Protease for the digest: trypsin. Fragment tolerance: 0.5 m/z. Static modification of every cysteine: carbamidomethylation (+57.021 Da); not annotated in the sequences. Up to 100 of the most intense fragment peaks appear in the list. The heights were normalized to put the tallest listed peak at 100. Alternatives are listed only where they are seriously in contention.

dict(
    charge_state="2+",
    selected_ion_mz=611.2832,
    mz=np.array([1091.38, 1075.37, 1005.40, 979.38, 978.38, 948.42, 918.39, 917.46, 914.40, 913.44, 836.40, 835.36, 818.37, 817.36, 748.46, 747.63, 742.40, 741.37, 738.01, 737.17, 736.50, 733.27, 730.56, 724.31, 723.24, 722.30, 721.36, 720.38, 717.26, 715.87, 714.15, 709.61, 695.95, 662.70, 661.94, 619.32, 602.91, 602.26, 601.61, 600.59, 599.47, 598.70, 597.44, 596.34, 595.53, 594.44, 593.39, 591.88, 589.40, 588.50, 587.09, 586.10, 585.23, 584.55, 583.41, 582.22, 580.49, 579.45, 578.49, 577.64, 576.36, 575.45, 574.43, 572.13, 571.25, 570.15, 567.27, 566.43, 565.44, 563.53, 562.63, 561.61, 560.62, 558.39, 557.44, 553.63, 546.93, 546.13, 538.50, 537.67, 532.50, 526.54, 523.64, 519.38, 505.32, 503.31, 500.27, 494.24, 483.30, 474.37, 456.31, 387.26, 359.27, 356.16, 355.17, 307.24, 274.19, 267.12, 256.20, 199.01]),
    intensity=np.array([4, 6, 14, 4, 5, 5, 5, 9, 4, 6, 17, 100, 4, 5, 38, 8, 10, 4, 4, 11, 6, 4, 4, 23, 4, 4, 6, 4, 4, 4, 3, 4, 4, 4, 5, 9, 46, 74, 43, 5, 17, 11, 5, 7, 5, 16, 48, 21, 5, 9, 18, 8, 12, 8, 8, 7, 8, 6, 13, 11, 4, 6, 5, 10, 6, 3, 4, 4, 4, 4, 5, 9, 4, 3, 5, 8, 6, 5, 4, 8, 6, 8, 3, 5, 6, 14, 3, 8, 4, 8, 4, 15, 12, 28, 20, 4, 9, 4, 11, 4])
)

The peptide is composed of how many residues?
Its length is 11 residues.

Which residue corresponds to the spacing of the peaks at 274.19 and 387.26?
With a residue mass of 113.08, leucine or isoleucine (L/I) matches the gap of 113.07.

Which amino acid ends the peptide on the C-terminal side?
Lysine [K].

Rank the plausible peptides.
1. DTGLSENEQTK, 99%

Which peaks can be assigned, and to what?
y7 at 835.36, parent-H2O++ at 602.26, y6 at 748.46, y7 13C at 836.40, b4 at 387.26, y9 at 1005.40, y9++ at 503.31, a4 or y3-NH3 at 359.27, b6-H2O at 585.23, b3-H2O at 256.20, y5 at 619.32, b3 at 274.19, y4 at 505.32, b10 at 1075.37, y8 at 948.42, y7-H2O at 817.36, b2-H2O at 199.01, b7 at 717.26

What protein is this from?
Secreted protein (A0A8W8JE74), residues 115 to 125 (shared; other genes: 2).